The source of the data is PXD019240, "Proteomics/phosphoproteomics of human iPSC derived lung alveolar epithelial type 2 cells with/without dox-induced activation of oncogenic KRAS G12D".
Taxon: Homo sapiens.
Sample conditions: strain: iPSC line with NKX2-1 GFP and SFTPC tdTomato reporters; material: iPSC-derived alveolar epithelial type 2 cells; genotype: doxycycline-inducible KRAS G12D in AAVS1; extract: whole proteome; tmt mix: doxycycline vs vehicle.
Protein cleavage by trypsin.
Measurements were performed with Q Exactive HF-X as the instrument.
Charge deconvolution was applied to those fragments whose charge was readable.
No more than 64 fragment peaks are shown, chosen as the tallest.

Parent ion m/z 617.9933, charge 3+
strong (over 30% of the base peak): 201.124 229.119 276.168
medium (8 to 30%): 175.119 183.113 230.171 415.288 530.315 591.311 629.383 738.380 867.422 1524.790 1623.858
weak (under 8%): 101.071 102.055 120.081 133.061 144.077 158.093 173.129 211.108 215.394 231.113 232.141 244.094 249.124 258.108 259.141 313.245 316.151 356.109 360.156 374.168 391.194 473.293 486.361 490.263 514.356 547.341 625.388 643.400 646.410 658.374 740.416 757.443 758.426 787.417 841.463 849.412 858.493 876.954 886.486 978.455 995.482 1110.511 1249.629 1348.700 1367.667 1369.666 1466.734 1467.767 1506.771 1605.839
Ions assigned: 101.071 = immonium Q; 102.055 = immonium E; 120.081 = immonium F; 158.093 = y1-NH3; 175.119 = y1; 201.124 = a2; 211.108 = b2-H2O; 229.119 = b2; 230.171 = whole tag; 231.113 = int. FT-H2O; 244.094 = int. DQ; 249.124 = int. FT; 258.108 = int. QE; 259.141 = y2-NH3; 276.168 = y2; 316.151 = int. TVD; 374.168 = y3-NH3; 391.194 = y3; 415.288 = int. GK(tmt); 473.293 = int. K(tmt)D; 490.263 = y4; 514.356 = int. VGK(tmt); 530.315 = int. GK(tmt)D; 591.311 = y5; 629.383 = int. VGK(tmt)D; 643.400 = int. EVGK(tmt); 658.374 = int. GK(tmt)DQ; 738.380 = y6; 849.412 = y7-H2O; 867.422 = y7; 876.954 = y13²⁺; 978.455 = y8-NH3; 995.482 = y8; 1110.511 = y9; 1467.767 = y10; 1506.771 = y11-H2O; 1524.790 = y11; 1605.839 = y12-H2O; 1623.858 = y12
Candidate sequences:
- VEVGK(tmt)DQEFTVDTR - 0.99
Mods: a TMT 6/10/11-plex tag on K5
Chemical formula: C77[13C]4H131N20[15N]O28
Calculated mass: 1850.9577 Da
Precursor mass error: +0.2 ppm
From protein: Filamin-B (FLNB, O75369)
Protein's organism: Homo sapiens
Measured neutral mass: 1850.958 Da
Order taken from the database: none